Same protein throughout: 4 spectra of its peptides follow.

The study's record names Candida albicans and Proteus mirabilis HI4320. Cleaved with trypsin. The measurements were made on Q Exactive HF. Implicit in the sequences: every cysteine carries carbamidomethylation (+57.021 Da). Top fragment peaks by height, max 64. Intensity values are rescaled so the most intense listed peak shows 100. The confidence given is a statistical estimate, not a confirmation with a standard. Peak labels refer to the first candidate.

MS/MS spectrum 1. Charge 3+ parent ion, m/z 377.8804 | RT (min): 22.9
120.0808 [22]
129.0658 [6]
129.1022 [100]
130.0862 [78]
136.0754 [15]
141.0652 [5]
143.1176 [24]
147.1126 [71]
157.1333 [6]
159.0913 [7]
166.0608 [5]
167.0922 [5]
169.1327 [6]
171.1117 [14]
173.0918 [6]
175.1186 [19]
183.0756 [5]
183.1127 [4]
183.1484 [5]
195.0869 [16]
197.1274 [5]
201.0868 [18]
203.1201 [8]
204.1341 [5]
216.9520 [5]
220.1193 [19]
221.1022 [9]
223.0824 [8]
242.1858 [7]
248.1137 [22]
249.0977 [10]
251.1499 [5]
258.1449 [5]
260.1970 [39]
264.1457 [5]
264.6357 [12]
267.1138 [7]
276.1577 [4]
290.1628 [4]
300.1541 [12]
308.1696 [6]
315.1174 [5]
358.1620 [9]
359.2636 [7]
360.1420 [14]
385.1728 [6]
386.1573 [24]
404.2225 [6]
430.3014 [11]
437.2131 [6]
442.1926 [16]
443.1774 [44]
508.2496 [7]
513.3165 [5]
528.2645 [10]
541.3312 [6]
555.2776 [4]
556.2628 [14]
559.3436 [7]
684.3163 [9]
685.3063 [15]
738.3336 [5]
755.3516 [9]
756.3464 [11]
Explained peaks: y1 147.1126; y2 260.1970; y3 359.2636; y4 430.3014; y5 559.3436; y1-H2O 129.1022; y1-NH3 130.0862; y2-H2O 242.1858; y5-H2O 541.3312; b2-H2O 248.1137; b2-NH3 249.0977; b3-H2O 385.1728; b3-NH3 386.1573; b4-H2O 442.1926; b4-NH3 443.1774; b5-H2O 555.2776; b5-NH3 556.2628; b6-H2O 684.3163; b6-NH3 685.3063; b7-H2O 755.3516; b7-NH3 756.3464; int GL-CO 143.1176; int HG-CO 167.0922; int GL 171.1117; int EA-CO 173.0918; int EA-H2O 183.0756; int HG 195.0869; int EA 201.0868; int GLE 300.1541; int HGL 308.1696; int HGLE 437.2131
Call: QHHGLEAVLK
P(correct): 99%

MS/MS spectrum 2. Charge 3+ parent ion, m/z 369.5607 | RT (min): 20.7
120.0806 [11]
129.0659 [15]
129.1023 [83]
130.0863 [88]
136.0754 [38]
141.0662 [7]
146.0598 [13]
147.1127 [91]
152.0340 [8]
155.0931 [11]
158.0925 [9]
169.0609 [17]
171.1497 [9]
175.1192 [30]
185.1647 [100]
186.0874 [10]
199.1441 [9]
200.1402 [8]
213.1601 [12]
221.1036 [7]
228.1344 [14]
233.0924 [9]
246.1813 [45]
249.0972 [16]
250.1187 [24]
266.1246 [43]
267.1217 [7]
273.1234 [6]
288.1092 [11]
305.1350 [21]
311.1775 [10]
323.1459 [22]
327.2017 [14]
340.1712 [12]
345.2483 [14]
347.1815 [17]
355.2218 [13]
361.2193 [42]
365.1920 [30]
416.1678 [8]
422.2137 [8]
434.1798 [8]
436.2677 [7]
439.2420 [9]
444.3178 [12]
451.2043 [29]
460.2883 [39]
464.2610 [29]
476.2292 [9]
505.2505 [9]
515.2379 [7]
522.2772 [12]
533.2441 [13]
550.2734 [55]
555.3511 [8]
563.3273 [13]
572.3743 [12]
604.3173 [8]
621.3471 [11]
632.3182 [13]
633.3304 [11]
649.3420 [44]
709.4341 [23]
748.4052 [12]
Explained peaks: y1 147.1127; y2 246.1813; y3 345.2483; y4 444.3178; y5 572.3743; y6 709.4341; y6++ 355.2218; b2 213.1601; y1-H2O 129.1023; y1-NH3 130.0863; y5-NH3 555.3511; a2 185.1647; int GQH 323.1459; int QVV 327.2017; int HQV 365.1920; int VGQH 422.2137; int GQHQ 451.2043; int HQVV 464.2610
Call: LVGQHQVVVK
P(correct): 99%

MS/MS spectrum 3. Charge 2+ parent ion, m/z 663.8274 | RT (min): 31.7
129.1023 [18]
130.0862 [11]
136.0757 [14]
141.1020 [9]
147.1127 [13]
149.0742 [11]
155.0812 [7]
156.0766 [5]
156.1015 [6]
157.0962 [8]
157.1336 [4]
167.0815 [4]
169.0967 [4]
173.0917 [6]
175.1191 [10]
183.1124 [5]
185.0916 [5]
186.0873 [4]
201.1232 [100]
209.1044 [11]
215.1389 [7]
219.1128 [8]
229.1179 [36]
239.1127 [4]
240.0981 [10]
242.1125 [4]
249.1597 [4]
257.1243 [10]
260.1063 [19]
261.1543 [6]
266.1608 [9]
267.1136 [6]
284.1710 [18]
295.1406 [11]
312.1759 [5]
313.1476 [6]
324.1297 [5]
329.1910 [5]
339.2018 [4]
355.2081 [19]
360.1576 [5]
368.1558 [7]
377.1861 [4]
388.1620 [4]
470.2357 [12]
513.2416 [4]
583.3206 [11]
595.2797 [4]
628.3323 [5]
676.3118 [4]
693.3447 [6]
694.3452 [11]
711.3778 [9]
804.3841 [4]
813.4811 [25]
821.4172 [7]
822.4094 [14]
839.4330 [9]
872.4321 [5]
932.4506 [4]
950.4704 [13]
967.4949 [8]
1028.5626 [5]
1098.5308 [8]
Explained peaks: y1 147.1127; y2 284.1710; y3 355.2081; y4 470.2357; y5 583.3206; y6 711.3778; y7 839.4330; y8 967.4949; y9 1098.5308; b2 229.1179; b3 360.1576; y1-H2O 129.1023; y1-NH3 130.0862; y2-H2O 266.1608; y6-NH3 694.3452; y7-H2O 821.4172; y7-NH3 822.4094; y8-NH3 950.4704; a2 201.1232; int AH 209.1044; int QQ 257.1243; int MQ 260.1063; int DAH 324.1297; int MQQ 388.1620
Call: DIMQQQLDAHK
P(correct): 99%

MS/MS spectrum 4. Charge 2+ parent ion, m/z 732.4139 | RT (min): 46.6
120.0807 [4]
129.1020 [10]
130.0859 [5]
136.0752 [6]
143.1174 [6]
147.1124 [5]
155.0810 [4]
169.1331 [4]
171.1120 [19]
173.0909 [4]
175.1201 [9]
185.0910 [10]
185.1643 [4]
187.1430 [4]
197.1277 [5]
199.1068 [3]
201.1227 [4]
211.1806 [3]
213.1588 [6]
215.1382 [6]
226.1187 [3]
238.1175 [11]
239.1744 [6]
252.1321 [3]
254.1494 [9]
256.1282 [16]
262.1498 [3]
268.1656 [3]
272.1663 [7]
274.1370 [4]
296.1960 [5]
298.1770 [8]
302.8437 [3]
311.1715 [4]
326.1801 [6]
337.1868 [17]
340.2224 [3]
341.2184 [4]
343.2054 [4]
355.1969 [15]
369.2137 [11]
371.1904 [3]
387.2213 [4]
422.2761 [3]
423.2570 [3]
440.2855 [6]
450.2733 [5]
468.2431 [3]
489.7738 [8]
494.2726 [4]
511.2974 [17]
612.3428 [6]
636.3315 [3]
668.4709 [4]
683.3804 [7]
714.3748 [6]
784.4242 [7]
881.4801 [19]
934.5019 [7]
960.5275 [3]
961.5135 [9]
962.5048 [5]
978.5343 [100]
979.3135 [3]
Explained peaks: y1 175.1201; y3 343.2054; y5 511.2974; y6 612.3428; y7 683.3804; y8 784.4242; y9 881.4801; y10 978.5343; y10++ 489.7738; b2 171.1120; y3-NH3 326.1801; y5-NH3 494.2726; y10-H2O 960.5275; y10-NH3 961.5135; b3-H2O 254.1494; b4-H2O 355.1969; a2 143.1174; int AT-H2O 155.0810; int AT 173.0909; int TL-CO 187.1430; int TL-H2O 197.1277; int PT 199.1068; int TL 215.1382; int ATT-H2O 256.1282; int ATT 274.1370; int PAPA 337.1868; int PTAT 371.1904; int ATTL 387.2213; int PPTAT 468.2431
Call: VATTLPPTATPAPAR
P(correct): 99%

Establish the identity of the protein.
Chemotaxis protein CheA (cheA, B4EYQ3, Proteus mirabilis).

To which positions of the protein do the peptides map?
DIMQQQLDAHK (94-104), QHHGLEAVLK (220-229), VATTLPPTATPAPAR (314-328), LVGQHQVVVK (677-686).

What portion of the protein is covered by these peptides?
The coverage comes to 46 of 739 residues, or 6%.